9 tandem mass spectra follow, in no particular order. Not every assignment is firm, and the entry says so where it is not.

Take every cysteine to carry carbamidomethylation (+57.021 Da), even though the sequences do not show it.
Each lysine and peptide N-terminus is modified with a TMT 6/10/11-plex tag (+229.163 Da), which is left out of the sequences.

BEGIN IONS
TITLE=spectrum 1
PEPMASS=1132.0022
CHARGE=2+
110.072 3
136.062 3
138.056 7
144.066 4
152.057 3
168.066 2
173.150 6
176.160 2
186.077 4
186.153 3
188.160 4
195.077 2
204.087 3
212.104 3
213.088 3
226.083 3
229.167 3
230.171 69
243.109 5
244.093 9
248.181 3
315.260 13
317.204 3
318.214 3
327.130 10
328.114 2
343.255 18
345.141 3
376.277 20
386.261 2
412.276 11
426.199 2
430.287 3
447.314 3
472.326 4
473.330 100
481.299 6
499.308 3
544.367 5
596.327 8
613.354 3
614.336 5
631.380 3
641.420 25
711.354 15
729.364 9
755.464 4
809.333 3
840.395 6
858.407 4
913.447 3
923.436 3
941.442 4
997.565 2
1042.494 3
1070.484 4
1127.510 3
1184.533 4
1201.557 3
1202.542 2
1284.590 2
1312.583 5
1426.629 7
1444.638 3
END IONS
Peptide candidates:
1. LSS[+79.9663]DDET[+79.9663]EGGQNPAPK (80%)
2. LS[+79.9663]SDDET[+79.9663]EGGQNPAPK (20%)
Positional isomers that this scan does not fully resolve.
Source protein: DNA excision repair protein ERCC-5 (Ercc5, P35689); Protein positions: 570-585; Neutral mass: 2261.990 Da
Matched peaks under the best match: 212.104 [NP internal], 226.083 [EGG-H2O internal], 230.171 [tag ion], 243.109 [QN internal], 244.093 [EGG internal], 315.260 [a1], 343.255 [b1], 376.277 [y1], 412.276 [b2-H2O], 430.287 [b2], 473.330 [y2], 499.308 [b3-H3PO4], 544.367 [y3], 614.336 [b4-H3PO4], 641.420 [y4], 729.364 [b5-H3PO4], 755.464 [y5], 809.333 [b5-H2O], 858.407 [b6-H3PO4], 997.565 [y8]

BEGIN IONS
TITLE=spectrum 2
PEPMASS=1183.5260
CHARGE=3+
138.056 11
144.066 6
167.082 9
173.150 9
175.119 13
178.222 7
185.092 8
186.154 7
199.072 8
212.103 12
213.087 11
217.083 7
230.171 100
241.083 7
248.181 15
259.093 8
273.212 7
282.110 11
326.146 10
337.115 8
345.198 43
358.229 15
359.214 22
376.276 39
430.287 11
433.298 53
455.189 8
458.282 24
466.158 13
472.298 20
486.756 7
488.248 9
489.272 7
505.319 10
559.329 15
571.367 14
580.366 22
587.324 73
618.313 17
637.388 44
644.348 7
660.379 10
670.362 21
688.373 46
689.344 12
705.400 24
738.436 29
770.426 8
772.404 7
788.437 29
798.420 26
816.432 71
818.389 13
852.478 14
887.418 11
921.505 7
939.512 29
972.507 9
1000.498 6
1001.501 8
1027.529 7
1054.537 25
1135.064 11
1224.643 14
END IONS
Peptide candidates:
1. DLETQPNNEEENSDS[+79.9663]PDTGLDSNTGFGK (75%)
2. DLETQPNNEEENS[+79.9663]DSPDTGLDSNTGFGK (20%)
3. DLETQPNNEEENSDSPDT[+79.9663]GLDSNTGFGK (5%)
Positional isomers that this scan does not fully resolve.
Source protein: RNA-binding region-containing protein 3 (Rnpc3, Q3UZ01); Protein positions: 335-362; Neutral mass: 3547.556 Da
Matched peaks under the best match: 185.092 [PD-CO internal], 199.072 [DT-H2O internal], 212.103 [PN internal], 213.087 [PD internal], 217.083 [DT internal], 230.171 [tag ion], 241.083 [EE-H2O internal], 259.093 [EE internal], 326.146 [PNN internal], 345.198 [b1], 376.276 [y1], 430.287 [a2], 433.298 [y2], 455.189 [PNNE internal], 458.282 [b2], 559.329 [a3], 580.366 [y3], 587.324 [b3], 637.388 [y4], 660.379 [a4], 670.362 [b4-H2O], 688.373 [b4], 738.436 [y5], 788.437 [a5], 798.420 [b5-H2O], 816.432 [b5], 852.478 [y6], 921.505 [y7-H2O], 939.512 [y7], 1027.529 [b7], 1054.537 [y8], 1224.643 [y10]

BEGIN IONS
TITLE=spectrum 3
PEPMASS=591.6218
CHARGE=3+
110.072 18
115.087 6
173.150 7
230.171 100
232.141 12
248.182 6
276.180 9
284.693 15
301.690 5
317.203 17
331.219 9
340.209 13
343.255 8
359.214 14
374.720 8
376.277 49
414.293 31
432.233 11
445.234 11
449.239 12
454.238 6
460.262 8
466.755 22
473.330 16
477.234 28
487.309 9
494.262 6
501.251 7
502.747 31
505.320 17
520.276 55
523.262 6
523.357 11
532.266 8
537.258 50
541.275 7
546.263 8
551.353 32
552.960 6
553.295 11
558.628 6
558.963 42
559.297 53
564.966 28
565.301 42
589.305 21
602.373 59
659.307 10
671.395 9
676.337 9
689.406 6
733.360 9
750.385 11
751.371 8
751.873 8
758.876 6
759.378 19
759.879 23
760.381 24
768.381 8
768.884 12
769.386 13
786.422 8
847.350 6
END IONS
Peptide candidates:
1. ETESGRN[+0.9840]S[+79.9663]PEK (99%)
Modifications: deamidation on N7 and phosphorylation on S8; Monoisotopic mass: 1771.8395 Da; Share of listed intensity explained: 45%; Cleavages seen: 10 of 10; Source protein: TBC1 domain family member 8B (Tbc1d8b, A3KGB4); Protein positions: 945-955; Neutral mass: 1771.844 Da; Order not fixed by the main ion series: none
Matched peaks: 230.171 [tag ion], 301.690 [y3++], 331.219 [a1], 359.214 [b1], 376.277 [y1], 445.234 [b6++], 460.262 [b2], 487.309 [y2-H2O], 502.747 [b7++], 505.320 [y2], 537.258 [b8-H3PO4++], 558.963 [parent-H3PO4+++], 559.297 [parent-H3PO4+++ isotope], 589.305 [b3], 602.373 [y3], 671.395 [y4-H3PO4], 676.337 [b4], 733.360 [b5], 751.371 [y4-H2O], 786.422 [y5-H3PO4]

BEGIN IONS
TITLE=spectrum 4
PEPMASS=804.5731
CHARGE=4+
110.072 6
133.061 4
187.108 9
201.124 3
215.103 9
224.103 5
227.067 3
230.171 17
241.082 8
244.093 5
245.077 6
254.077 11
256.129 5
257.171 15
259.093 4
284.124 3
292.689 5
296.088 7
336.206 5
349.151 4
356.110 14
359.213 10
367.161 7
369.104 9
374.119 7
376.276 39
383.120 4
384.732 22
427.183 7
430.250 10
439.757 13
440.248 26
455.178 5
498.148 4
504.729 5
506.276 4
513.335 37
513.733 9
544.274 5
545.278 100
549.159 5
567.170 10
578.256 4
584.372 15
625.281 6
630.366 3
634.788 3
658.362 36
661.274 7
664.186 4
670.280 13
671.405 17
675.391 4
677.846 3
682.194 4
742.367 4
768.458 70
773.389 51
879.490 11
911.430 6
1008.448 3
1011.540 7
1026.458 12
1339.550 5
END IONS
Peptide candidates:
1. EADIDS[+79.9663]S[+79.9663]DES[+79.9663]DVEEDVDQPSAHK (99%)
Modifications: phosphorylation on S6, phosphorylation on S7 and phosphorylation on S10; Monoisotopic mass: 3214.2559 Da; Share of listed intensity explained: 77%; Cleavages seen: 13 of 22; Source protein: Cleavage and polyadenylation specificity factor subunit 2 (Cpsf2, O35218); Protein positions: 414-436; Neutral mass: 3214.263 Da; Order not fixed by the main ion series: S6-V12, E14-V16, D17-Q18
Matched peaks: 110.072 [immonium H], 187.108 [DV-CO internal], 215.103 [DV internal], 227.067 [DE-H2O internal], 230.171 [tag ion], 241.082 [EE-H2O internal], 244.093 [DQ internal], 245.077 [DE internal], 256.129 [PSA internal], 257.171 [y2++], 259.093 [EE internal], 292.689 [y3++], 336.206 [y4++], 356.110 [EED-H2O internal], 359.213 [b1], 374.119 [EED internal], 376.276 [y1], 384.732 [y5++], 430.250 [b2], 439.757 [y6-H2O++], 440.248 [y6-NH3++], 506.276 [y7++], 513.335 [y2], 545.278 [b3], 584.372 [y3], 630.366 [a4], 658.362 [b4], 671.405 [y4], 677.846 [y10++], 742.367 [y11++], 768.458 [y5], 773.389 [b5], 879.490 [y6-NH3], 1011.540 [y7]

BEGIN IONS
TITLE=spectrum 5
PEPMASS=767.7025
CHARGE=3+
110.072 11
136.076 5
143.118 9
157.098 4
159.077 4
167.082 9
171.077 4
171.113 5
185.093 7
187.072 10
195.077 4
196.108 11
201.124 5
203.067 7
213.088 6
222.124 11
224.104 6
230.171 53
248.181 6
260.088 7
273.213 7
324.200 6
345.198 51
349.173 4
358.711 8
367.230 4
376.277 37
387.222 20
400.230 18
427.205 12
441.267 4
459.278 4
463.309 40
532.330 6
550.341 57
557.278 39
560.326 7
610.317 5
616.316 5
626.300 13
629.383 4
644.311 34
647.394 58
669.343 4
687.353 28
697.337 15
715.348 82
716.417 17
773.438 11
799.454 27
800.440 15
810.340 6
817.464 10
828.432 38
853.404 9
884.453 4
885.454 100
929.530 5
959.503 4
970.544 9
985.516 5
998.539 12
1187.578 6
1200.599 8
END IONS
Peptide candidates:
1. DPDSALGISDGETS[+79.9663]PSSK (98%)
Modifications: phosphorylation on S14; Monoisotopic mass: 2300.0827 Da; Share of listed intensity explained: 78%; Cleavages seen: 12 of 17; Source protein: Cordon-bleu protein-like 1 (Cobll1, Q3UMF0); Protein positions: 538-555; Neutral mass: 2300.086 Da; Order not fixed by the main ion series: P2-D3, S9-D10, G11-S14
Matched peaks: 143.118 [LG-CO internal], 157.098 [PS-CO internal], 159.077 [SA internal], 167.082 [PS-H2O internal], 171.113 [LG internal], 185.093 [PS internal], 187.072 [GE internal], 201.124 [IS internal], 203.067 [DS internal], 213.088 [PD internal], 230.171 [tag ion], 260.088 [SDG internal], 324.200 [y4++], 345.198 [b1], 358.711 [y5-H3PO4++], 376.277 [y1], 463.309 [y2], 532.330 [y3-H2O], 550.341 [y3], 557.278 [b3], 616.316 [a4], 626.300 [b4-H2O], 629.383 [y4-H2O], 644.311 [b4], 647.394 [y4], 687.353 [a5], 697.337 [b5-H2O], 715.348 [b5], 716.417 [y5-H3PO4], 800.440 [a6], 817.464 [y6-H3PO4], 828.432 [b6], 885.454 [b7], 970.544 [a8], 998.539 [b8], 1200.599 [b10]

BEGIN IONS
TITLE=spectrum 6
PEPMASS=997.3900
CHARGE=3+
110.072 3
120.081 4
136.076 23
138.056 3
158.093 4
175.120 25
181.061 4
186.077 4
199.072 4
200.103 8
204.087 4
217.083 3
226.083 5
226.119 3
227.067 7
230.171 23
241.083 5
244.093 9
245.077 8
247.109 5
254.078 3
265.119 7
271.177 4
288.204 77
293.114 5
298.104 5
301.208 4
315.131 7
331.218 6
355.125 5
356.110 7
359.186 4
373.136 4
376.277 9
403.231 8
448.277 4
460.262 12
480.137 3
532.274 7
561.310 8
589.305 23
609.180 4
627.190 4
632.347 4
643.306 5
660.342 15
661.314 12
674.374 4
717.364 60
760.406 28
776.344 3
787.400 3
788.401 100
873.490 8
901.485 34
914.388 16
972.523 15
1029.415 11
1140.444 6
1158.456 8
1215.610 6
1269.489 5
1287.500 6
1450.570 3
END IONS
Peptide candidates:
1. TEEAGALAQDEYEEDS[+79.9663]S[+79.9663]DEEDIR (50%)
2. TEEAGALAQDEY[+79.9663]EEDS[+79.9663]SDEEDIR (35%)
3. TEEAGALAQDEY[+79.9663]EEDSS[+79.9663]DEEDIR (15%)
Positional isomers that this scan does not fully resolve.
Source protein: Ribosome biogenesis protein BOP1 (Bop1, P97452); Protein positions: 97-119; Neutral mass: 2989.148 Da
Matched peaks under the best match: 136.076 [immonium Y], 158.093 [y1-NH3], 175.120 [y1], 200.103 [AQ internal], 217.083 [DE-CO internal], 227.067 [DE-H2O internal], 230.171 [tag ion], 244.093 [QD internal], 245.077 [DE internal], 265.119 [EY-CO internal], 271.177 [y2-NH3], 288.204 [y2], 293.114 [EY internal], 315.131 [AQD internal], 331.218 [b1], 355.125 [QDE-H2O internal], 373.136 [QDE internal], 403.231 [y3], 460.262 [b2], 532.274 [y4], 561.310 [a3], 589.305 [b3], 632.347 [a4], 643.306 [y5-H2O], 660.342 [b4], 661.314 [y5], 717.364 [b5], 760.406 [a6], 776.344 [y6], 788.401 [b6], 873.490 [a7], 901.485 [b7], 972.523 [b8], 1215.610 [b10]

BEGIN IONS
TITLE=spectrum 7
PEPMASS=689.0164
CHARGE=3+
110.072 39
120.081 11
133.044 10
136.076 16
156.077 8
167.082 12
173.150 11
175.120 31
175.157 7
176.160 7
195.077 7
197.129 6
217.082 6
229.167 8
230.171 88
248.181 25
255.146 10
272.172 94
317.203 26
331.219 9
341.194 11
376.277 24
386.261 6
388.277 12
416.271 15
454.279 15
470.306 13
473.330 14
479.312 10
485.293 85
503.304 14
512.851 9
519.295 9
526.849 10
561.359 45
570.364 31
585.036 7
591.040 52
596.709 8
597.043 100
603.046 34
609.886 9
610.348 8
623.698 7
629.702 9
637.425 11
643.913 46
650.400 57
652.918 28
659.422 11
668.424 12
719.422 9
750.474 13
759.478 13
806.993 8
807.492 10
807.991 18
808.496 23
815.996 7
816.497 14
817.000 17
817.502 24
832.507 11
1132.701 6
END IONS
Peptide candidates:
1. SVS[+79.9663]PKLS[+79.9663]PVIS[+79.9663]PR (99%)
Modifications: phosphorylation on S3, phosphorylation on S7 and phosphorylation on S11; Monoisotopic mass: 2064.0229 Da; Share of listed intensity explained: 36%; Cleavages seen: 5 of 12; Neutral mass: 2064.027 Da; Order not fixed by the main ion series: S3-K5, L6-S11
Matched peaks: 175.120 [y1], 230.171 [tag ion], 255.146 [y2-NH3], 272.172 [y2], 317.203 [b1], 341.194 [y3-H3PO4], 388.277 [a2], 416.271 [b2], 454.279 [y4-H3PO4], 470.306 [b5-H3PO4++], 485.293 [b3-H3PO4], 519.295 [b5++], 526.849 [b6-H3PO4++], 610.348 [b7-H3PO4++], 650.400 [y6-H3PO4]

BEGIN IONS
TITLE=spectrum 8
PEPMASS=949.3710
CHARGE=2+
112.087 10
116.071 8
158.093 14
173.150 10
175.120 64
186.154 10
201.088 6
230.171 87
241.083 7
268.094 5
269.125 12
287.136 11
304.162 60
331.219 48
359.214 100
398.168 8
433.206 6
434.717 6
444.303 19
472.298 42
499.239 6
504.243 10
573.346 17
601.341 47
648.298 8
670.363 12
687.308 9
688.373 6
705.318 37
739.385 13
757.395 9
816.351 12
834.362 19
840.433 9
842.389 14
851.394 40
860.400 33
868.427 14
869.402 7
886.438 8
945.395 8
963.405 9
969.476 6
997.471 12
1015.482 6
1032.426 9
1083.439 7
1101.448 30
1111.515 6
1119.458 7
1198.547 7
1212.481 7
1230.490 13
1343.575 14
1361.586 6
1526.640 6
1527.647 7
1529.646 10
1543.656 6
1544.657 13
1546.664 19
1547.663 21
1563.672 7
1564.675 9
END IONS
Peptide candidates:
1. ELES[+79.9663]S[+79.9663]EEGGSAEER (98%)
Modifications: phosphorylation on S4 and phosphorylation on S5; Monoisotopic mass: 1896.7230 Da; Share of listed intensity explained: 60%; Cleavages seen: 11 of 13; Source protein: Protein Njmu-R1 (Q9CYI0); Protein positions: 15-28; Neutral mass: 1896.727 Da; Order not fixed by the main ion series: G9-S10
Matched peaks: 112.087 [immonium R-NH3], 158.093 [y1-NH3], 175.120 [y1], 201.088 [AE internal], 230.171 [tag ion], 287.136 [y2-NH3], 304.162 [y2], 331.219 [a1], 359.214 [b1], 433.206 [y3], 444.303 [a2], 472.298 [b2], 504.243 [y4], 573.346 [a3], 601.341 [b3], 648.298 [y6], 670.363 [b4-H3PO4], 687.308 [y7-H2O], 705.318 [y7], 816.351 [y8-H2O], 834.362 [y8], 945.395 [y9-H2O], 963.405 [y9], 1032.426 [y10-H3PO4]

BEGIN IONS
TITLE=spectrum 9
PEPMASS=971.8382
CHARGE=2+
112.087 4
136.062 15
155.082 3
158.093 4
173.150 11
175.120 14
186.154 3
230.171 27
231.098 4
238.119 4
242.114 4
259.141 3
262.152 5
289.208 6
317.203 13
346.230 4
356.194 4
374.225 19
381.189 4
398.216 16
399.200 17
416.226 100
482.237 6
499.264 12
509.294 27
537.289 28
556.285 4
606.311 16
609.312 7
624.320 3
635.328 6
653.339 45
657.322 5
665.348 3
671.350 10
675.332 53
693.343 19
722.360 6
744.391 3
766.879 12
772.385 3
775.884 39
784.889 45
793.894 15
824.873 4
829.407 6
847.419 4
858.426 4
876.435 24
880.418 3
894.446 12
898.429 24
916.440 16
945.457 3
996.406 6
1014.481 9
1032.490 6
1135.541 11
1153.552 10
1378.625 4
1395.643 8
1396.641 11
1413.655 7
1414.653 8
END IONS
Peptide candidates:
1. SGYS[+79.9663]S[+79.9663]PGS[+79.9663]PGT[+79.9663]PGSR (99%)
Modifications: phosphorylation on S4, phosphorylation on S5, phosphorylation on S8 and phosphorylation on T11; Monoisotopic mass: 1941.6552 Da; Share of listed intensity explained: 44%; Cleavages seen: 6 of 14; Source protein: Microtubule-associated protein tau (Mapt, P10637); Protein positions: 487-501; Neutral mass: 1941.662 Da; Order not fixed by the main ion series: S4-T11, P12-G13
Matched peaks: 112.087 [immonium R-NH3], 158.093 [y1-NH3], 175.120 [y1], 230.171 [tag ion], 242.114 [PGS internal], 262.152 [y2], 289.208 [a1], 317.203 [b1], 346.230 [a2], 374.225 [b2], 398.216 [y4-H2O], 399.200 [y4-NH3], 416.226 [y4], 499.264 [y5-H3PO4], 509.294 [a3], 537.289 [b3], 556.285 [y6-H3PO4], 606.311 [b4-H3PO4], 653.339 [y7-H3PO4]

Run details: The sample analysed here came from Mus musculus.